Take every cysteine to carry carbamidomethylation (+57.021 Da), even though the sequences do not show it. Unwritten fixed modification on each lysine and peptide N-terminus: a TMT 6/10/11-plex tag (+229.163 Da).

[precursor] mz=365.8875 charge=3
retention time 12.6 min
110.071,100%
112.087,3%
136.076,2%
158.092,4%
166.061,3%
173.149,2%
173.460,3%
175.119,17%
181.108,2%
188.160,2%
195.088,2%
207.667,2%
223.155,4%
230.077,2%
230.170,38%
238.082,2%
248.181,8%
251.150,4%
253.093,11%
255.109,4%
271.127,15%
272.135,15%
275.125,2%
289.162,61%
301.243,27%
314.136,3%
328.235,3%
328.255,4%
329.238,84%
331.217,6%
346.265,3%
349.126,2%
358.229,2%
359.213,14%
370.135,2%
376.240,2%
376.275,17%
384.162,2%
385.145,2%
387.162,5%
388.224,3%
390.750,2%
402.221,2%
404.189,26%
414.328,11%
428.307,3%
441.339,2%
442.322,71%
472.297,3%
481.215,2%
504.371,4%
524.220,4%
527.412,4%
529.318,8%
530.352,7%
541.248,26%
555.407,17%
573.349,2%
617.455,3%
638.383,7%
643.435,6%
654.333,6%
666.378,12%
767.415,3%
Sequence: VIIHDNR (secure, 99%)
Modified residues: only the fixed ones
Formula: C45[13C]4H83N14[15N]O13
Theoretical neutral mass: 1094.6399 Da
Mass error: +0.7 ppm
Intensity explained: 78%
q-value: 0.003
Source protein: Uncharacterized protein C5orf52 (C5orf52, A6NGY3)
Taxon: Homo sapiens
Neutral mass: 1094.641 Da
Order taken from the database: none
Peak annotations: 110.071 [Imm-H], 112.087 [Imm-R-NH3], 158.092 [y1-NH3], 175.119 [y1], 223.155 [int(IH-CO)], 230.077 [int(DN)], 230.170 [tag ion], 251.150 [int(IH)], 253.093 [int(HD)], 271.127 [y4^2], 272.135 [y2-NH3], 289.162 [y2], 301.243 [a1], 329.238 [b1], 387.162 [y3-NH3], 404.189 [y3], 414.328 [a2], 442.322 [b2], 524.220 [y4-NH3], 527.412 [a3], 541.248 [y4], 555.407 [b3], 654.333 [y5], 767.415 [y6]

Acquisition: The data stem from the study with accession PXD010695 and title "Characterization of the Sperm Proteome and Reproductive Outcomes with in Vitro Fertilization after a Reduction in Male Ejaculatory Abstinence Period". The analysed material came from Homo sapiens. Recorded for this sample: material: sperm from semen; clinical group: normal. Peptides were generated by digestion with trypsin. Fragment spectra were generated by HCD and measured on Orbitrap Fusion.